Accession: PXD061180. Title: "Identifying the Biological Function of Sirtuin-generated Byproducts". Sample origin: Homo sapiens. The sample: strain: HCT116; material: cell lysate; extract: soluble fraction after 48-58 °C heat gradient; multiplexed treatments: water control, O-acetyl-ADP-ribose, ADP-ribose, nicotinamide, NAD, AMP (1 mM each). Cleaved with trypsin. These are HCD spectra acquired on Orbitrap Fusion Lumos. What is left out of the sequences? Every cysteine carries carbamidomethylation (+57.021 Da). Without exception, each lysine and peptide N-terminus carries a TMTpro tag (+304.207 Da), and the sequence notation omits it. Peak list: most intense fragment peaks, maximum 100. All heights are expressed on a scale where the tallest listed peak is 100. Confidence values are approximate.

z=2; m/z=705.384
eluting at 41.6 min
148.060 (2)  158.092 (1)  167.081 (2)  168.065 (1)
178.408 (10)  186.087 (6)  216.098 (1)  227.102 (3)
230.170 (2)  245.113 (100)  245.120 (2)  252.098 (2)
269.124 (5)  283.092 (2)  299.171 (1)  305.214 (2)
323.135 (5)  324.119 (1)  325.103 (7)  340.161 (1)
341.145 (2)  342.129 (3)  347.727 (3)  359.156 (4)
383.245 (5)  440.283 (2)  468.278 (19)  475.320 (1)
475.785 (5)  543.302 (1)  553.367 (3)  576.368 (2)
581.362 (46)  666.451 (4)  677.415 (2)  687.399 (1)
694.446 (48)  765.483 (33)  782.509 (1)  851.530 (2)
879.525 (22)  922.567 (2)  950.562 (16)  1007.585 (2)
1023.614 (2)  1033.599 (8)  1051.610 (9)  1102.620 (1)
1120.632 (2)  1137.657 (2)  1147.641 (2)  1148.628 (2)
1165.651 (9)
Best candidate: YLIANATNPE
Chance of being right: 0.99
PTMs: only the fixed ones
Bond coverage: 9 of 9
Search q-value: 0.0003
Neutral mass: 1408.753 Da
Specificity: one end was not made by the enzyme
Residues whose order the peaks leave open: none
Ions assigned:
y1 148.060
AN-CO internal 158.092
AN internal 186.087
TN internal 216.098
y2-H2O 227.102
y2 245.113
IAN internal 299.171
whole tag 305.214
y3-H2O 341.145
y3-NH3 342.129
y3 359.156
a1 440.283
b1 468.278
a2 553.367
b2 581.362
a3 666.451
b3 694.446
b4 765.483
a5 851.530
b5 879.525
a6 922.567
b6 950.562
a7 1023.614
b7-H2O 1033.599
b7 1051.610
a8 1137.657
b8-H2O 1147.641
b8-NH3 1148.628
b8 1165.651